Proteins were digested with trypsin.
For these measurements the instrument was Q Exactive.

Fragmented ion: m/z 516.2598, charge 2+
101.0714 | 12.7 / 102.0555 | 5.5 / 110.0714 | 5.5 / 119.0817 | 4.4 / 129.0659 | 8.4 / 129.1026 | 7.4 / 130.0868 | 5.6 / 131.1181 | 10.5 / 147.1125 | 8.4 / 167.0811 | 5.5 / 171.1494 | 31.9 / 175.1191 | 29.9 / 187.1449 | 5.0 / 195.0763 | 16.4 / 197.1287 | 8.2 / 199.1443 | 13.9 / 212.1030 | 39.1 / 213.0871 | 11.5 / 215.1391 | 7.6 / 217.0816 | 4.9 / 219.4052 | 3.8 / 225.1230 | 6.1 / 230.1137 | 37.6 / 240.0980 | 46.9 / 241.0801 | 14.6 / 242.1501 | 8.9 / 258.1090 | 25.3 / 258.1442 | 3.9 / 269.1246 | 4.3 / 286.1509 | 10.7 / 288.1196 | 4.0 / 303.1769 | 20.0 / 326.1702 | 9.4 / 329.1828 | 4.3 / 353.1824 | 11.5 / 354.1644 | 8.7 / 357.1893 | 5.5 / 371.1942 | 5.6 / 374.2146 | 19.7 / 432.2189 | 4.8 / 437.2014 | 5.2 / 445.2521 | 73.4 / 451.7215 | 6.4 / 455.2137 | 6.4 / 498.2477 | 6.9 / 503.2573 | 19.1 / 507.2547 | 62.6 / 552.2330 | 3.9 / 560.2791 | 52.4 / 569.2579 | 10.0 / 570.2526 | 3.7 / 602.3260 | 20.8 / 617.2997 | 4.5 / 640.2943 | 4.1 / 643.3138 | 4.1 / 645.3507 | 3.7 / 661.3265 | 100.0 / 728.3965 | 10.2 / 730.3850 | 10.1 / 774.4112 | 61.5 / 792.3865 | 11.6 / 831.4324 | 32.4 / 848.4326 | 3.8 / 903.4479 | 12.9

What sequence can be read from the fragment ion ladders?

The precursor, m/z 516.2598 with charge state 2+, has neutral mass 1030.505 Da.

y ions, from the C-terminus, starting at water plus a proton (19.018):
y1 175.1191: +156.1013 = R
y2 303.1769: +128.0578 = Q
y3 374.2146: +71.0377 = A
y4 445.2521: +71.0375 = A
y5 560.2791: +115.0270 = D
y6 661.3265: +101.0474 = T
y7 774.4112: +113.0847 = L/I
y8 903.4479: +129.0367 = E
Gap between the last y ion and the whole peptide (MH+): 128.06 = Q

For the b series, read from the N-terminus and start from a proton (1.007):
b2 258.1090: +257.1017 = a gap, perhaps A + W, or E + Q
b3 371.1942: +113.0852 = L/I

So the match is QEITDAAQR, and its mass works out to 1030.504 Da. The masses do not tell L from I, so that choice is not read from the ladders.

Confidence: 99%
Assignments:
101.07 a1
102.06 imm E
175.12 y1
187.14 internal IT-CO
197.13 internal IT-H2O
215.14 internal IT
217.08 internal TD
230.11 a2
240.10 b2-H2O
241.08 b2-NH3
258.11 b2
286.15 y2-NH3
288.12 internal TDA
303.18 y2
353.18 b3-H2O
354.16 b3-NH3
357.19 y3-NH3
371.19 b3
374.21 y3
445.25 y4
455.21 b4-NH3
507.25 p-H2O 2+
560.28 y5
569.26 b5-H2O
640.29 b6-H2O
643.31 y6-H2O
661.33 y6
774.41 y7
903.45 y8